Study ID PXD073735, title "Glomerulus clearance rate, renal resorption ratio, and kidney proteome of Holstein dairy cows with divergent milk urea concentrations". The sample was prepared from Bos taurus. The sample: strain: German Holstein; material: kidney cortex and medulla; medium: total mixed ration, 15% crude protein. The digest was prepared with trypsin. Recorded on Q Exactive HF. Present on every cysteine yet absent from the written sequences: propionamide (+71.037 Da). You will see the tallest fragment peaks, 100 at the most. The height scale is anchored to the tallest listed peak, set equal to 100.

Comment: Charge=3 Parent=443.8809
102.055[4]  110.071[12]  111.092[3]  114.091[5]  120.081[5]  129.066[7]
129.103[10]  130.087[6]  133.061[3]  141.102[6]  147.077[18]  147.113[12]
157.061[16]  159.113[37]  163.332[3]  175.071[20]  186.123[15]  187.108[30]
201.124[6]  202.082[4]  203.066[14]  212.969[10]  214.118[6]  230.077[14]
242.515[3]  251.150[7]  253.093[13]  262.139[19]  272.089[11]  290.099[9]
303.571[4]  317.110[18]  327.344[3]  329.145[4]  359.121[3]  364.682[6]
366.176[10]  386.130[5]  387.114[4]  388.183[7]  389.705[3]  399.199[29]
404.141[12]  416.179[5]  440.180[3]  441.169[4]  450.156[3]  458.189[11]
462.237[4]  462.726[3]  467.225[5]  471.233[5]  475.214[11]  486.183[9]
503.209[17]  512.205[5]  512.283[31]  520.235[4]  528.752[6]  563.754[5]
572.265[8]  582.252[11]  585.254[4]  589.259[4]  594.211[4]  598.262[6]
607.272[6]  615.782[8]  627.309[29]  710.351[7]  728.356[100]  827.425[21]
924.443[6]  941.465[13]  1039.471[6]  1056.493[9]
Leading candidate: VSSDNVTDLHDK
Reliability: 0.75
Explained peaks: 147.113 is y1, 262.139 is y2, 399.199 is y3, 512.283 is y4, 627.309 is y5, 728.356 is y6, 364.682 is y6^2, 827.425 is y7, 941.465 is y8, 471.233 is y8^2, 1056.493 is y9, 528.752 is y9^2, 572.265 is y10^2, 615.782 is y11^2, 187.108 is b2, 503.209 is b5, 129.103 is y1-H2O, 130.087 is y1-NH3, 710.351 is y6-H2O, 924.443 is y8-NH3, 462.726 is y8-NH3^2, 1039.471 is y9-NH3, 520.235 is y9-NH3^2, 563.754 is y10-NH3^2, 607.272 is y11-NH3^2, 486.183 is b5-NH3, 585.254 is b6-NH3, 159.113 is a2, 475.214 is a5, 147.077 is internal-SS-CO, 157.061 is internal-SS-H2O, 175.071 is internal-SS, 186.123 is internal-NV-CO, 201.124 is internal-VT, 202.082 is internal-DN-CO, 203.066 is internal-SD, 214.118 is internal-NV, 230.077 is internal-DN, 251.150 is internal-LH, 253.093 is internal-HD, 272.089 is internal-SSD-H2O, 290.099 is internal-SSD, 317.110 is internal-SDN, 329.145 is internal-DNV, 366.176 is internal-DLH, 404.141 is internal-SSDN, 416.179 is internal-SDNV, 467.225 is internal-TDLH, 110.071 is immonium H